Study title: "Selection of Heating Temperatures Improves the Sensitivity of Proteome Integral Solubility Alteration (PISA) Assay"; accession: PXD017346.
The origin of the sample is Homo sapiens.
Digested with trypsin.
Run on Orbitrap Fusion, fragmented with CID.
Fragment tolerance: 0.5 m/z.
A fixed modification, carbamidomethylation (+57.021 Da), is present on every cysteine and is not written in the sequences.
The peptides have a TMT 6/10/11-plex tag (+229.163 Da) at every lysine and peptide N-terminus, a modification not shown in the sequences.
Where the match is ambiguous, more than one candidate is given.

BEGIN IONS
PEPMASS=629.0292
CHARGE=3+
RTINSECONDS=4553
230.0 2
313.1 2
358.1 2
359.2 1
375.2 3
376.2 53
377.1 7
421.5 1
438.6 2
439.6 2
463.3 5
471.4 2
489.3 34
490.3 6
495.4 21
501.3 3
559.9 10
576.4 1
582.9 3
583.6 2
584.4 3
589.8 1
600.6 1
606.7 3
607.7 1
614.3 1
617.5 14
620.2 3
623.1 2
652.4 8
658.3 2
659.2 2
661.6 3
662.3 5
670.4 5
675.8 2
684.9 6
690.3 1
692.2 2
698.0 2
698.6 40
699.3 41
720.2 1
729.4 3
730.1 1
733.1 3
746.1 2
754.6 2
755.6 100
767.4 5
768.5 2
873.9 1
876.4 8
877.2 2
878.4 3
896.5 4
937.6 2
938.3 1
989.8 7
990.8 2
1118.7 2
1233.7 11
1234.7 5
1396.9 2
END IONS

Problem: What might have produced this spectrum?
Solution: TAVLDFIEDYLK (secure)

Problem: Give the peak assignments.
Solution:
mz,ion
376.2,y1+
377.1,y1+ isotope
471.4,y2-H2O+
489.3,y2+
490.3,y2+ isotope
495.4,b7++
501.3,b3+
559.9,b8++
617.5,b9++
623.1,precursor-H2O+++
652.4,y3+
699.3,b10++
729.4,b5+
755.6,b11++
767.4,y4+
768.5,y4+ isotope
876.4,b6+
877.2,b6+ isotope
878.4,y5-H2O+
896.5,y5+
1233.7,b9+
1234.7,b9+ isotope